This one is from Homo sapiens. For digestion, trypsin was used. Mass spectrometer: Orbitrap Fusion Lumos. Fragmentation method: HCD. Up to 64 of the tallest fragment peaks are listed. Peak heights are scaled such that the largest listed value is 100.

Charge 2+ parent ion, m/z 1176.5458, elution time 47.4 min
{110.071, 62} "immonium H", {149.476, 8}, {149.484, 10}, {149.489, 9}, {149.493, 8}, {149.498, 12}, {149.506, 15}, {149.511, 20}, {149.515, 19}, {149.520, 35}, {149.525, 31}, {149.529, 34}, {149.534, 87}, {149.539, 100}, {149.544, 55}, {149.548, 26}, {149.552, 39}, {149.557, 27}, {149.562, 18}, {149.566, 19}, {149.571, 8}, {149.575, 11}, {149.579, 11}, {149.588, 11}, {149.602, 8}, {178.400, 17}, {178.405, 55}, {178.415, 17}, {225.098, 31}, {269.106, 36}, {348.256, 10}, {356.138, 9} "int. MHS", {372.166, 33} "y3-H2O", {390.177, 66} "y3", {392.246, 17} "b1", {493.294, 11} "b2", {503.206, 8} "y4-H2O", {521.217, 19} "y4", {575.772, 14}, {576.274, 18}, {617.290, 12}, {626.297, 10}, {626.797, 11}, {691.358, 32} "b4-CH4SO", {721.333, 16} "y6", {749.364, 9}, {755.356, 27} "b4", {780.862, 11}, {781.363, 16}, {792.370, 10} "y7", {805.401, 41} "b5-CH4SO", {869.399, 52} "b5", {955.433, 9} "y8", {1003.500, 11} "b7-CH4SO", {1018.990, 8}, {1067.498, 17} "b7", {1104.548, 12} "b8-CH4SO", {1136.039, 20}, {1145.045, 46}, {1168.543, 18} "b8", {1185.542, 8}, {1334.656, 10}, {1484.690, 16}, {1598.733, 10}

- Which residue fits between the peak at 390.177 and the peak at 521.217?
  The gap equals 131.040 and corresponds to methionine (M), which has a residue mass of 131.040.

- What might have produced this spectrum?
  1. [+304.2071]-STM[+15.9949]DNPTTTQYASLMHSF | 99%

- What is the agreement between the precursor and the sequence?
  The theoretical m/z is 1176.5440, which gives an error of +1.5 ppm.